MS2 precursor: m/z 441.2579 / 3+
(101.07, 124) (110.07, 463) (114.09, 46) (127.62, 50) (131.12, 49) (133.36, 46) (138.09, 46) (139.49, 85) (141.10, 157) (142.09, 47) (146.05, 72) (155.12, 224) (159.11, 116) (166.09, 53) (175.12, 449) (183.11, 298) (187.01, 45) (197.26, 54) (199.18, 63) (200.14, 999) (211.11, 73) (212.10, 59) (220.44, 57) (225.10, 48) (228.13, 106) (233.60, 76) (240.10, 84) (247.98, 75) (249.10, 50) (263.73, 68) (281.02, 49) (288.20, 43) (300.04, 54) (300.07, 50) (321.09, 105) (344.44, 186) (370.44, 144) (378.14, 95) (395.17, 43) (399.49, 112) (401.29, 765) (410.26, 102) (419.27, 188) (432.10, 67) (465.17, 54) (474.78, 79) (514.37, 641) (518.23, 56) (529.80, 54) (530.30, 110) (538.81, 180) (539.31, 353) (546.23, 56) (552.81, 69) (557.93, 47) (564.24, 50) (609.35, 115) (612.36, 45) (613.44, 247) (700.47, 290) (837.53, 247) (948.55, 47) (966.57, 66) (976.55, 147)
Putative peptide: NLQEHSVILIR
ID confidence: 99%
Runners-up: none found
Modifications: none
Precursor error: +0.4 ppm
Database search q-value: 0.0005
Protein match: Small ribosomal subunit protein uS12 (rpsL, P0A7S5)
Protein positions: 73-83
Precursor neutral mass: 1320.752 Da
Specificity: one end was not made by the enzyme
Ion assignments:
101.07 Q immonium
110.07 H immonium
175.12 y1+
200.14 a2+
211.11 b2-NH3+
225.10 internal HS
228.13 b2+
288.20 y2+
395.17 internal QEH
401.29 y3+
410.26 y7-H2O++
419.27 y7++
474.78 y8-H2O++
514.37 y4+
538.81 y9-H2O++
539.31 y9-NH3++
613.44 y5+
700.47 y6+
837.53 y7+
948.55 y8-H2O+
966.57 y8+

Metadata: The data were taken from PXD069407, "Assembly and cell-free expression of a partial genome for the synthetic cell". A multicistronic plasmid carrying several genes relevant to a synthetic cell, forming a partial minimal genome, was expressed in the recombinant PURE cell-free system. PURE reactions (37 °C, 16 h) digested overnight with trypsin in ammonium bicarbonate; nano-LC C18 (50 cm, 105 min gradient) on Q Exactive Plus, data-dependent top-10 HCD. Protein cleavage by trypsin.